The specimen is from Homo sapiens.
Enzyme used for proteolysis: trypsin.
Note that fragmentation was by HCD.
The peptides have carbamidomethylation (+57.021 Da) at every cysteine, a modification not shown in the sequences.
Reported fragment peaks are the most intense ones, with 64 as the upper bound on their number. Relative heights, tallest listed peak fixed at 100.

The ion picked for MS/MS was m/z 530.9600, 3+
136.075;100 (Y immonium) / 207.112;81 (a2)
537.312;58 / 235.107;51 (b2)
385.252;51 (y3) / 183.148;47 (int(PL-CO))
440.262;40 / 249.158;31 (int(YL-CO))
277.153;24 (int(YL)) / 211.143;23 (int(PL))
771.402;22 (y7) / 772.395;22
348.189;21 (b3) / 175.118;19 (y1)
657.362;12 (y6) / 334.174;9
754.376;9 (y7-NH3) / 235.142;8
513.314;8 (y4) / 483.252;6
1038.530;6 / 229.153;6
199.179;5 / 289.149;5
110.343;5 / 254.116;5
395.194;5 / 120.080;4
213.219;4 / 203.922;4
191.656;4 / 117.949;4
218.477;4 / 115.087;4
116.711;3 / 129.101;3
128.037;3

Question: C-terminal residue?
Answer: Arginine, R.

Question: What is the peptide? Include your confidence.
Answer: AYLYVPLNGSQPIR
Estimated probability: 90%
Not ruled out: nothing close

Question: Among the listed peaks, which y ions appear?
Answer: y1, y3, y4, y6 and y7.

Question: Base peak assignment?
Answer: m/z: 136.075 | Ion: Y immonium | Description: the immonium ion of tyrosine

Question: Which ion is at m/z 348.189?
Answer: Assignment for m/z 348.189: b3, i.e. the first 3 residues (AYL), charge 1+.